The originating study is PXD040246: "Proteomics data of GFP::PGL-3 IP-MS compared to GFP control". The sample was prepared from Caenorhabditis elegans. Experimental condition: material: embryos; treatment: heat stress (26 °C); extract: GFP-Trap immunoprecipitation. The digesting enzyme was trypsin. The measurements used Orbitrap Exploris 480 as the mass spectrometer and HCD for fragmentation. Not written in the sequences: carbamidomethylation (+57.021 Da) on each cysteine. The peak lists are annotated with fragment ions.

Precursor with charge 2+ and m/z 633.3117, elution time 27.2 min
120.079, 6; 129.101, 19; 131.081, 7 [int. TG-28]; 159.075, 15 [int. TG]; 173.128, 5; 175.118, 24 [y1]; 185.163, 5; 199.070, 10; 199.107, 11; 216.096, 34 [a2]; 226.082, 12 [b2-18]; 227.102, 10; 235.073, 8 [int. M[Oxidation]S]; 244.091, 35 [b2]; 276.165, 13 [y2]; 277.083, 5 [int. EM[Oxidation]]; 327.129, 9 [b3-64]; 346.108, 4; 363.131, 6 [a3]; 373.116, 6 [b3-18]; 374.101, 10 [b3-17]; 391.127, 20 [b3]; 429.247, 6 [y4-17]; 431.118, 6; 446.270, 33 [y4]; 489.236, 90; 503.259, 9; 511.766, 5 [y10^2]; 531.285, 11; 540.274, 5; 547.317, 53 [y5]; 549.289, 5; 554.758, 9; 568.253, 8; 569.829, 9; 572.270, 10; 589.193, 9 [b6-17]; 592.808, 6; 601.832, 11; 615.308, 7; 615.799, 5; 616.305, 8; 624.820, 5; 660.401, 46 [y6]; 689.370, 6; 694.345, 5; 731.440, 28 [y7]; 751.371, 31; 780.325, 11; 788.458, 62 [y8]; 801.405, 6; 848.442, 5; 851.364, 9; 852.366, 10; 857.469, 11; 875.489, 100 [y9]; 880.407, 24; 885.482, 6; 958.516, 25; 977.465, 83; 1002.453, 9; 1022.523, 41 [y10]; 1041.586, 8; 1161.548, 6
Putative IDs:
#1 NEM[Oxidation]SGALTGLTR - 0.99
Molecular formula: C50H88N16O20S
Calculated mass: 1264.6082 Da
From protein: Threonine--tRNA ligase, cytoplasmic (tars-1, P52709)
Residues: 442-453
Observed mass: 1264.609 Da
Residues whose order the peaks leave open: N1-E2, G9-L10